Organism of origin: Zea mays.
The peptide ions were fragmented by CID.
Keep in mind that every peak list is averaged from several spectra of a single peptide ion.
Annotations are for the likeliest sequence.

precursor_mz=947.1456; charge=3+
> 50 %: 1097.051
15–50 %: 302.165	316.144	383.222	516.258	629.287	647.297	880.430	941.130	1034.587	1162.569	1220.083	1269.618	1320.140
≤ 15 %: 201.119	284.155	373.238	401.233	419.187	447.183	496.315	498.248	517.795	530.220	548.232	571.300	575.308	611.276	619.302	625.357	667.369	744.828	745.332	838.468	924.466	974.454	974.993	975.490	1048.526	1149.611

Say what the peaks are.
496.315 is y_4, 625.357 is y_5 +E, 838.468 is y_7 +NV, 1034.587 is y_9 +PV, 517.795 is y_9^2, 1149.611 is y_10 +D, 575.308 is y_10^2, 667.369 is y_12^2 +IA, 924.466 is y_16^2, 974.993 is y_17^2 +T, 1048.526 is y_18^2 +F, 1097.051 is y_19^2 +P, 1162.569 is y_20^2 +M, 1220.083 is y_21^2 +D, 1269.618 is y_22^2 +V, 1320.140 is y_23^2 +T, 880.430 is y_23^3, 201.119 is b_2 +TV, 302.165 is b_3 +T, 401.233 is b_4 +V, 516.258 is b_5 +D, 647.297 is b_6 +M, 284.155 is b_3-18, 383.222 is b_4-18, 498.248 is b_5-18, 629.287 is b_6-18, 974.454 is b_9-18, 373.238 is a_4, 619.302 is a_6, 941.130 is parent-18^3, 316.144 is int(TVD), 447.183 is int(TVDM), 975.490 is y_17^2 isotope

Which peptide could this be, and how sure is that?
TVTVDMPFTSYTYIADPVNVEHVLK (0.99)